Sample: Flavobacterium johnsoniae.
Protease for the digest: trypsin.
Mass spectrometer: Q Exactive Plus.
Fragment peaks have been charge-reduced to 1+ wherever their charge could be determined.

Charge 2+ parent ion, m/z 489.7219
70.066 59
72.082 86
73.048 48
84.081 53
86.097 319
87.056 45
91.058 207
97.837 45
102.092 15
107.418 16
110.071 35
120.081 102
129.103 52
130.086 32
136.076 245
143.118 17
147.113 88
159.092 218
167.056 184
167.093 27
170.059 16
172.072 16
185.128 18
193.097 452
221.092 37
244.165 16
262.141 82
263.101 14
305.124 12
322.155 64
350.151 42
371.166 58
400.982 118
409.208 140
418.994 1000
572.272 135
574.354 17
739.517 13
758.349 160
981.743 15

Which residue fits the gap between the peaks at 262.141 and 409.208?
Difference 147.067, in line with phenylalanine (F) (residue mass 147.068).

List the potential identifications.
  GYWYFDK [almost certain]

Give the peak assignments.
84.081: Imm-K-17; 120.081: Imm-F; 129.103: y1-18; 130.086: y1-17; 136.076: Imm-Y; 147.113: y1; 159.092: Imm-W; 193.097: a2; 221.092: b2; 262.141: y2; 263.101: internal FD; 322.155: internal YW-28; 350.151: internal YW; 371.166: y5-17(2+); 409.208: y3; 572.272: y4; 758.349: y5

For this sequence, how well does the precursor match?
Compared with the calculated m/z (489.7214), the error amounts to +0.9 ppm.

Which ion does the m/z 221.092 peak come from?
m/z 221.092, ion b2, the first 2 residues (GY), charge 1+.

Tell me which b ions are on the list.
b2.

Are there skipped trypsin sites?
No missed sites.